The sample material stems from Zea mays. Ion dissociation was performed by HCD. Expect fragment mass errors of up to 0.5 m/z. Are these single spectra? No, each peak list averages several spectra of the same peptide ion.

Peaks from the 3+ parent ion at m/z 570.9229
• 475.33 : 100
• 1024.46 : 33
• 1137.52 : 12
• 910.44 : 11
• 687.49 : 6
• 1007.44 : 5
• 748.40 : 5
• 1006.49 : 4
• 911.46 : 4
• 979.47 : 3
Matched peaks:
475.33 y4
687.49 y6 +LV
910.44 b7
1024.46 b8 +N
1137.52 b9 +L
1006.49 b8-H2O
1007.44 b8-NH3
911.46 b7 isotope
First choice: FESHYMDNLVGNER
Conf.: 90%
PTMs: none | Share of listed intensity explained: 96%